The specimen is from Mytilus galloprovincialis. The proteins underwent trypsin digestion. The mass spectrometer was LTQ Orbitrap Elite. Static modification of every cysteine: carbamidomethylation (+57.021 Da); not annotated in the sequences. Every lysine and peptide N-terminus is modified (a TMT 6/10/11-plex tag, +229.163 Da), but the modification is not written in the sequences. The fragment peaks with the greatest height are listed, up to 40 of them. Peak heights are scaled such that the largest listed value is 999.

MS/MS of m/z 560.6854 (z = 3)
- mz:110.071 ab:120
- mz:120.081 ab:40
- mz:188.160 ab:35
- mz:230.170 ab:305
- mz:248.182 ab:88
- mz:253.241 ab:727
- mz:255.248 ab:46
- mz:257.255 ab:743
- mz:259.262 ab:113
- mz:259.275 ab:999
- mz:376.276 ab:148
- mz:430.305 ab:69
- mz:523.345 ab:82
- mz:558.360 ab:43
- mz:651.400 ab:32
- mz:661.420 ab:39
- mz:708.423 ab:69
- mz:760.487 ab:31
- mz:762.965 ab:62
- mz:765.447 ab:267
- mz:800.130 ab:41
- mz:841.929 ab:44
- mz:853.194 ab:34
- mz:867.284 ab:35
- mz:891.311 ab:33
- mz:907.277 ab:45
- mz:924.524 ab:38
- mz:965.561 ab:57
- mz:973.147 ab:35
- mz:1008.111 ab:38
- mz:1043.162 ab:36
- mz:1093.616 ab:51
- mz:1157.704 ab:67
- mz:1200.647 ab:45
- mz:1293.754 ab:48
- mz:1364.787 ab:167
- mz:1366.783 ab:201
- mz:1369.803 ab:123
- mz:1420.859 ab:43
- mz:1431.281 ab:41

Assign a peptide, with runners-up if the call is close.
KQTVGGQFK (0.99)

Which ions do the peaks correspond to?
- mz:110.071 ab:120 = ?
- mz:120.081 ab:40 = immonium F
- mz:188.160 ab:35 = ?
- mz:230.170 ab:305 = intact tag
- mz:248.182 ab:88 = ?
- mz:253.241 ab:727 = ?
- mz:255.248 ab:46 = ?
- mz:257.255 ab:743 = ?
- mz:259.262 ab:113 = ?
- mz:259.275 ab:999 = ?
- mz:376.276 ab:148 = y1
- mz:430.305 ab:69 = ?
- mz:523.345 ab:82 = y2
- mz:558.360 ab:43 = ?
- mz:651.400 ab:32 = y3
- mz:661.420 ab:39 = ?
- mz:708.423 ab:69 = y4
- mz:760.487 ab:31 = ?
- mz:762.965 ab:62 = ?
- mz:765.447 ab:267 = y5
- mz:800.130 ab:41 = ?
- mz:841.929 ab:44 = ?
- mz:853.194 ab:34 = ?
- mz:867.284 ab:35 = ?
- mz:891.311 ab:33 = ?
- mz:907.277 ab:45 = ?
- mz:924.524 ab:38 = ?
- mz:965.561 ab:57 = y7
- mz:973.147 ab:35 = ?
- mz:1008.111 ab:38 = ?
- mz:1043.162 ab:36 = ?
- mz:1093.616 ab:51 = y8
- mz:1157.704 ab:67 = b7
- mz:1200.647 ab:45 = ?
- mz:1293.754 ab:48 = ?
- mz:1364.787 ab:167 = ?
- mz:1366.783 ab:201 = ?
- mz:1369.803 ab:123 = ?
- mz:1420.859 ab:43 = ?
- mz:1431.281 ab:41 = ?

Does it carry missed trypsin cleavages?
Missed cleavage count: 1; located after K1.

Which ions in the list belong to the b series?
b7.